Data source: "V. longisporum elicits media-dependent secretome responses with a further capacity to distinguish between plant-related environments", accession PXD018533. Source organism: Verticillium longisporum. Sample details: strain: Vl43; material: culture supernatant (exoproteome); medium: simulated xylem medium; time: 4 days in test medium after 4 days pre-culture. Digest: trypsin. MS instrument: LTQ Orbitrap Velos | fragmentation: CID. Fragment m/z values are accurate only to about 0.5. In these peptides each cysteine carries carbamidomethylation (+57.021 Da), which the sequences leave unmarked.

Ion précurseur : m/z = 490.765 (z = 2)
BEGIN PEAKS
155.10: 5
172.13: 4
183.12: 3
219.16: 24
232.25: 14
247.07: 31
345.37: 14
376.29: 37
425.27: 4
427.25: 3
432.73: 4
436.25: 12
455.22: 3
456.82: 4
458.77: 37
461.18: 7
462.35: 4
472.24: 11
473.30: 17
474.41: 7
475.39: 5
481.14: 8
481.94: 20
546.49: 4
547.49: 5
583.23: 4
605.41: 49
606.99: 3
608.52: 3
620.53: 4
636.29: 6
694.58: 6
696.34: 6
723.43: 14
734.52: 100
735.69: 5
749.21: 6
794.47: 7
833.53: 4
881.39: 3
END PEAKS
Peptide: M[Oxidation]VEIFLGR
Estimated confidence: 0.99
Bond coverage: 5 of 7 | Order not shown by the fragments: I4-F5, G7-R8
Labelled peaks: {"y2": 232.25, "y3": 345.37, "y5": 605.41, "y6": 734.52, "y7": 833.53, "b2": 247.07, "b3": 376.29, "b5": 636.29, "a2": 219.16, "precursor-H2O++": 481.94, "y6 M+1": 735.69}